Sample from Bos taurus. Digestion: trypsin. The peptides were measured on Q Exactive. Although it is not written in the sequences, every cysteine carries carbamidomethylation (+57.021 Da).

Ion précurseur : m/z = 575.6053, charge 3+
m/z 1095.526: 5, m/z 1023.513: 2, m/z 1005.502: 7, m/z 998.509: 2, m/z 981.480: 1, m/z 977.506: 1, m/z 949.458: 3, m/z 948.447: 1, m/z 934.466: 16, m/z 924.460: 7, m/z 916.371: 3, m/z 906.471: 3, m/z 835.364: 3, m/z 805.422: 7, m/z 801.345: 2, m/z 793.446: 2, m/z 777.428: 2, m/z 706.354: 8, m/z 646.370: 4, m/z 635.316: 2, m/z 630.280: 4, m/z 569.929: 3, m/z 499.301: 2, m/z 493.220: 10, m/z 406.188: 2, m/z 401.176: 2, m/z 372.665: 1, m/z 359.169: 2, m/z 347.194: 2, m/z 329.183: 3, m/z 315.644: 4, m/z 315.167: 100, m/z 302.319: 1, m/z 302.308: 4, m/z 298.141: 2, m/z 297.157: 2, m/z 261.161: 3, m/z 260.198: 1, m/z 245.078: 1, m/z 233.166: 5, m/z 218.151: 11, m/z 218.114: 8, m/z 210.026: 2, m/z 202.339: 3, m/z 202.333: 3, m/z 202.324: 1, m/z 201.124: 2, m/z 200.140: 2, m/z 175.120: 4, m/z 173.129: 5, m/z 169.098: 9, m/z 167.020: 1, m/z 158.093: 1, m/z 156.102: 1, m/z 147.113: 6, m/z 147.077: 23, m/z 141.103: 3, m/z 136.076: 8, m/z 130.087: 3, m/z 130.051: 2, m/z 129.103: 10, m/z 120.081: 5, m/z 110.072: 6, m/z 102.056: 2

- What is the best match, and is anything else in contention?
  1. RLQTFYDGNHSCAR, confident, 99%

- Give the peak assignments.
  110.072 immonium H; 120.081 immonium F; 136.076 immonium Y; 158.093 y1-NH3; 175.120 y1; 315.644 y5++; 372.665 y6++; 401.176 y7++; 406.188 y3; 493.220 y4; 499.301 b4; 569.929 precursor-NH3+++; 630.280 y5; 646.370 b5; 801.345 y7; 916.371 y8; 924.460 b7; 981.480 b8; 1095.526 b9

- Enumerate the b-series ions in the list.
  b4, b5, b7, b8 and b9.